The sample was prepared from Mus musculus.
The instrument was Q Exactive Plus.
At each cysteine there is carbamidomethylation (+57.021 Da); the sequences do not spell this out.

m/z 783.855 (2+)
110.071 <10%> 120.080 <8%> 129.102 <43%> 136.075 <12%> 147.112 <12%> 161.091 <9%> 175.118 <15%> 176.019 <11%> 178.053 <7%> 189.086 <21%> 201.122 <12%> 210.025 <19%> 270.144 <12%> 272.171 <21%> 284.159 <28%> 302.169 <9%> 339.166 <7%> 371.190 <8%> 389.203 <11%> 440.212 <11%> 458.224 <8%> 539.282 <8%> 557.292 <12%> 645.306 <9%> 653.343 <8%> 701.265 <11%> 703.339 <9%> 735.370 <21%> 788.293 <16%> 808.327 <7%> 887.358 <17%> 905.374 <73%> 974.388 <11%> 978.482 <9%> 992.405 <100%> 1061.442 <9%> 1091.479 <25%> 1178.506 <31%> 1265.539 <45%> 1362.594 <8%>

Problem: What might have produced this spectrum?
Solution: TSLSSVSPGRDCDVS
Estimated probability: 99%
Other contenders: none

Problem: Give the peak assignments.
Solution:
mz,ion
992.405,y9
905.374,y8
1265.539,y12
1178.506,y11
284.159,b3-H2O
1091.479,y10
189.086,b2
887.358,y8-H2O
201.122,SL internal
557.292,b6-H2O
701.265,PGRDCD internal
974.388,y9-H2O
389.203,b4
302.169,b3
161.091,a2
458.224,b5-H2O
371.190,b4-H2O
1362.594,b13
808.327,y7

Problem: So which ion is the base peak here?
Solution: m/z 992.405, ion y9, the last 9 residues (SPGRDCDVS), charge 1+.

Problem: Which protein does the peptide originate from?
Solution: E3 ubiquitin-protein ligase Topors (Topors, Q80Z37), residues 1019 to 1033.